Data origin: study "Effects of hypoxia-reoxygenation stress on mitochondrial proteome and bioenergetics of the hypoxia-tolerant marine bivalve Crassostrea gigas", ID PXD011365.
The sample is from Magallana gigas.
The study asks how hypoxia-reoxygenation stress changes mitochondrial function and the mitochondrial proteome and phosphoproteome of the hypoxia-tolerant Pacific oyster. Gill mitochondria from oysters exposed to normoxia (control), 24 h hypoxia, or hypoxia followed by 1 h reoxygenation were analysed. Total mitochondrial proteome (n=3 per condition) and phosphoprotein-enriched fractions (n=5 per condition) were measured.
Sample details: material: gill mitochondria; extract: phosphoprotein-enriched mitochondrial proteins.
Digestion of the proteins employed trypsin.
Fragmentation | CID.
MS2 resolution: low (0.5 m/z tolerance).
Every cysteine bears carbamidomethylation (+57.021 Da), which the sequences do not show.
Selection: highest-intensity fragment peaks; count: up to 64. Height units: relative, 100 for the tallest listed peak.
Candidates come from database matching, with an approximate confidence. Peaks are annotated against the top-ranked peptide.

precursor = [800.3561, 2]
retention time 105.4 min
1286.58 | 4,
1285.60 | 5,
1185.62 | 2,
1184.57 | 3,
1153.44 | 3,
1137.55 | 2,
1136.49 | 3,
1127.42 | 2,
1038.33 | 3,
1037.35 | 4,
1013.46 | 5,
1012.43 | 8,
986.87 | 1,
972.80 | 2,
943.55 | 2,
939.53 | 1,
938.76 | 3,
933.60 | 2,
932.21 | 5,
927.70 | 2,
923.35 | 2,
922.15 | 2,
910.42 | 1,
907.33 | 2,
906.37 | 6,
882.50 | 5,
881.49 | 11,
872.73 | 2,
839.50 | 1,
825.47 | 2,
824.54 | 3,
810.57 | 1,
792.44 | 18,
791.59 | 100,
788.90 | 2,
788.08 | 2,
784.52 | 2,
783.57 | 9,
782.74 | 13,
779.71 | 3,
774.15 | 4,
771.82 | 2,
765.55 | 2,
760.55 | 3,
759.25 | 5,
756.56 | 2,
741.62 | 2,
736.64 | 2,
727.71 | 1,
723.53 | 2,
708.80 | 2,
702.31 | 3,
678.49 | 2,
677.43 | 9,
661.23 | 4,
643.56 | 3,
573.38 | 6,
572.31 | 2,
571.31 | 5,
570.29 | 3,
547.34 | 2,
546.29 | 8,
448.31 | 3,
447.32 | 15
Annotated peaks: 447.32 y4, 546.29 y5 +V, 677.43 y6 +M, 824.54 y7 +F, 881.49 y8 +G, 1012.43 y9 +M, 1184.57 y11 +GD, 1285.60 y12 +T, 1153.44 b10, 570.29 b5-H2O, 571.31 b5-NH3, 702.31 b6-NH3, 759.25 b7-NH3, 906.37 b8-NH3, 1037.35 b9-NH3, 1136.49 b10-NH3, 791.59 precursor-H2O^2, 448.31 y4 isotope, 547.34 y5 isotope, 572.31 b5-NH3 isotope, 678.49 y6 isotope, 825.47 y7 isotope, 882.50 y8 isotope, 907.33 b8-NH3 isotope, 1013.46 y9 isotope, 1038.33 b9-NH3 isotope, 1137.55 b10-NH3 isotope, 1185.62 y11 isotope, 1286.58 y12 isotope
Suggested sequence: QWTGDMGFMVGTNR (99%)
Elemental formula: C68H102N20O21S2
Calculated monoisotopic mass: 1598.6970 Da
Mass error: +0.4 ppm
Explained intensity: 66%
Bonds covered: 8 of 13
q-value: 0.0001
Neutral mass: 1598.698 Da
Residues whose order the peaks leave open: Q1-W2, G4-D5, G11-R14